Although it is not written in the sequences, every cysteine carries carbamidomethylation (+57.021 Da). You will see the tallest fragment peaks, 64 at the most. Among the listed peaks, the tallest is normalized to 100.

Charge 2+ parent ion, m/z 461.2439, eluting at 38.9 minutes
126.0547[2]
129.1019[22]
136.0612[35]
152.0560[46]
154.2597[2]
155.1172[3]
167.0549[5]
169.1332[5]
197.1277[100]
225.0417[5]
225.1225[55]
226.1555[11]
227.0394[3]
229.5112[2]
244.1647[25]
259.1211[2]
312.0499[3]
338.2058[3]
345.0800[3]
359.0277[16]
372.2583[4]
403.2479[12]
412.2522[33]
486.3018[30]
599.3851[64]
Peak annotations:
- 129.1019: y1-H2O
- 225.1225: b2-H3PO4
- 226.1555: y2-H2O
- 244.1647: y2
- 338.2058: b3-H3PO4
- 372.2583: y3
- 412.2522: parent-H3PO4++
- 486.3018: y4
- 599.3851: y5
Best match: (ac)-S(ph)LLNKPK (99%)
Modifications: acetylation on the N-terminus and phosphorylation on S1
Molecular formula: C38H69N10O14P
Intensity explained: 51%
Bond coverage: 4 of 6
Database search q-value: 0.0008
From protein: Small nuclear ribonucleoprotein Sm D2 (SNRPD2, P62316)
Position in protein: 2-8
Observed mass: 920.473 Da
Residues the ladder does not order: S1-L2, P6-K7

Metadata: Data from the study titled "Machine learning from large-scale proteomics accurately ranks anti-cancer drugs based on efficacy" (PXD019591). Sample from Homo sapiens. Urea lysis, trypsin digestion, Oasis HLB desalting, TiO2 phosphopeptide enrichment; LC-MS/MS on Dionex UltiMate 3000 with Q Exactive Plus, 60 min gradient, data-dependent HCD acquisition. Sample details: material: cancer cell line. The sample was digested using trypsin. Recorded on Q Exactive Plus.